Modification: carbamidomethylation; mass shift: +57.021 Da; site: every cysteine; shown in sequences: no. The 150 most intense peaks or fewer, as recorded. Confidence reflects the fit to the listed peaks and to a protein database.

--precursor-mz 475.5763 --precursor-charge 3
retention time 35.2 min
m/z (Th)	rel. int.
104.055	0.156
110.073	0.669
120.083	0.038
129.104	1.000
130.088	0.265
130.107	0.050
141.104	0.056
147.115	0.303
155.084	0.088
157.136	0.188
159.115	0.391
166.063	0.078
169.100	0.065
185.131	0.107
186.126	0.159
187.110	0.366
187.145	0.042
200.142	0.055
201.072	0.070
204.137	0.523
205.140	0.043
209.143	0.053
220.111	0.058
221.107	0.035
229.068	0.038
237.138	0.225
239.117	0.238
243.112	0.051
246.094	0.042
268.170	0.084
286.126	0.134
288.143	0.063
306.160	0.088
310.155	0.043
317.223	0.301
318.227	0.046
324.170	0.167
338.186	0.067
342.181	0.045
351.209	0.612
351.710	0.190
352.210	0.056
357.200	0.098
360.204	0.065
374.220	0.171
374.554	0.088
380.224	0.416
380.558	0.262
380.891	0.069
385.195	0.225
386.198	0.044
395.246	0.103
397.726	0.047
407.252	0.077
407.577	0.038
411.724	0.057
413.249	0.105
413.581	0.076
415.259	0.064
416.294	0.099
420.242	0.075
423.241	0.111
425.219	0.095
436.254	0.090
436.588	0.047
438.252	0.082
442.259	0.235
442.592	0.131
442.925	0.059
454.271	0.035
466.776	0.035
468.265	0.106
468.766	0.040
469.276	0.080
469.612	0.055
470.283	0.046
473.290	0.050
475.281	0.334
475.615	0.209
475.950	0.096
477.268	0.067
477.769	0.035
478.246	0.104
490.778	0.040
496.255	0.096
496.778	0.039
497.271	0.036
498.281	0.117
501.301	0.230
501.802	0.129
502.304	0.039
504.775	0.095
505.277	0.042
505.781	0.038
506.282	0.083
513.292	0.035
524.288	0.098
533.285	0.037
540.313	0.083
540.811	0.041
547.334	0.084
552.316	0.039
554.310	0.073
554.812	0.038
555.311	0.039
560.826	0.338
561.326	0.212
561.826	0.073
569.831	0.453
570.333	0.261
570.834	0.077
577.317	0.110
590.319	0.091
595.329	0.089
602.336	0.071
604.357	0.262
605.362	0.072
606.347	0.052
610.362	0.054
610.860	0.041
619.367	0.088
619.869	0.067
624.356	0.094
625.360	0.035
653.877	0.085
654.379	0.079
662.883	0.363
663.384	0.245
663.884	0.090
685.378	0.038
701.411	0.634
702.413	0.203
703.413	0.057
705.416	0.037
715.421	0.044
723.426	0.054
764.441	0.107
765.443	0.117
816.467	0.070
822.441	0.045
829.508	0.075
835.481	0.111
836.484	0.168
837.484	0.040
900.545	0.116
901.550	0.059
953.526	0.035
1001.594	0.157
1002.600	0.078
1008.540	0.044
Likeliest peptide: MNPEHTIEIGQR (fairly confident)
Modified residues: none | Chemical formula: C59H97N19O20S | Calculated monoisotopic mass: 1423.6878 Da | Bond coverage: 7 of 11 | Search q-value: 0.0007 | Stretches of unproven order: M1-N2, P3-E4, G10-R12
Fragment ions: 110.073 immonium H, 104.055 immonium M, 468.265 y8-H2O²⁺, 590.319 y10²⁺, 602.336 y5, 816.467 y7, 477.268 y8²⁺, 360.204 y3, 473.290 y4, 715.421 y6, 246.094 b2, 468.766 y8-H2O²⁺ 13C, 229.068 b2-NH3, 953.526 y8, 477.769 y8²⁺ 13C

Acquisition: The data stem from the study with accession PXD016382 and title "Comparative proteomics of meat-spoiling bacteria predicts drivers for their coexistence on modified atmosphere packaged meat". Sample details: material: bacterial cells; medium: meat simulation medium; time: exponential growth phase. The sample was digested using trypsin. Instrument and fragmentation method: Q Exactive HF-X, HCD.